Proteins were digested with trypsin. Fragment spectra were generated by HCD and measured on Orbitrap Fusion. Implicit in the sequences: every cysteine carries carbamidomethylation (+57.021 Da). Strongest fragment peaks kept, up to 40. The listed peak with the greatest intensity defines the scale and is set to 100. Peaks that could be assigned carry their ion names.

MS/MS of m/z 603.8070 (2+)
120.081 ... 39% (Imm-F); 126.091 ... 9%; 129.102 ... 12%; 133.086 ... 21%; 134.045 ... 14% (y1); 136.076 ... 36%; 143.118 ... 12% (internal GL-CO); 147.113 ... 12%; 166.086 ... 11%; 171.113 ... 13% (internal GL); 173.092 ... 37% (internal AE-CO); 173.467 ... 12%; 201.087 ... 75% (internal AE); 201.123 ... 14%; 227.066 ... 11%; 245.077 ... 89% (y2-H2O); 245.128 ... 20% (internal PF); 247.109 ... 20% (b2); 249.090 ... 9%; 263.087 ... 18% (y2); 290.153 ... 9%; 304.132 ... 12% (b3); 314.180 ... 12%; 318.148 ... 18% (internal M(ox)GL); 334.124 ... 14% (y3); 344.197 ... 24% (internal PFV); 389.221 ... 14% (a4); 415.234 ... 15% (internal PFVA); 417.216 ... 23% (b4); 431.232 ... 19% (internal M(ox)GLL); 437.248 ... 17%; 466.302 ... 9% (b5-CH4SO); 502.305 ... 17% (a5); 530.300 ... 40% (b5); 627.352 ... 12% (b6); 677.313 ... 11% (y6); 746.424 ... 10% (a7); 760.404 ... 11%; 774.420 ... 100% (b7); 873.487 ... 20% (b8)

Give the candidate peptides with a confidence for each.
1. VM(ox)GLLPFVAED: high

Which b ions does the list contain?
b2, b3, b4, b5, b6, b7 and b8.

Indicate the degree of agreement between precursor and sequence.
Error in ppm: -0.6 (calculated m/z 603.8074).